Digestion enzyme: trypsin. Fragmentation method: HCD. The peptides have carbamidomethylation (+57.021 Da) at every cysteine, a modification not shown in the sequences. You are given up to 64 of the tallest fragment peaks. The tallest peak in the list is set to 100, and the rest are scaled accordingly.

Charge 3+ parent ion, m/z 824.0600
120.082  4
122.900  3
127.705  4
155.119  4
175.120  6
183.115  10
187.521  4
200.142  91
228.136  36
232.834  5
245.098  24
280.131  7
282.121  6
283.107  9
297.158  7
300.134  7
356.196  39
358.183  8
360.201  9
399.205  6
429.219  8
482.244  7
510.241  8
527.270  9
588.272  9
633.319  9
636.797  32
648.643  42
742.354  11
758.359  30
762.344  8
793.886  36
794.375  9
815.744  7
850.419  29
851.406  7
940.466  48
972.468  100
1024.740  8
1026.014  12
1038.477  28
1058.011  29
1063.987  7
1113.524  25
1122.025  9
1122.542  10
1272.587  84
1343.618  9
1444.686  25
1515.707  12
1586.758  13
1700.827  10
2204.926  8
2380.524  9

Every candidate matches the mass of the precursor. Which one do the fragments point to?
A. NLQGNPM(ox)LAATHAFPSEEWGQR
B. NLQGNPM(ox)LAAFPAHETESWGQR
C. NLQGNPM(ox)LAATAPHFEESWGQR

(C)

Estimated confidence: very high
Fragment matches: y1 at 175.12, y3 at 360.20, y5 at 633.32, y8 at 1038.48, y9²⁺ at 588.27, y10 at 1272.59, y10²⁺ at 636.80, y11 at 1343.62, y12 at 1444.69, y13 at 1515.71, y13²⁺ at 758.36, y14 at 1586.76, y14²⁺ at 793.89, y15²⁺ at 850.42, y17²⁺ at 972.47, y19²⁺ at 1058.01, y20²⁺ at 1122.03, b2 at 228.14, b3 at 356.20, b5 at 527.27, y17-CH4SO²⁺ at 940.47, y20-NH3²⁺ at 1113.52, b5-NH3 at 510.24, a2 at 200.14, internal PM(ox) at 245.10, internal QGN at 300.13, internal PM(ox)L at 358.18, internal PM(ox)LA at 429.22, imm F at 120.08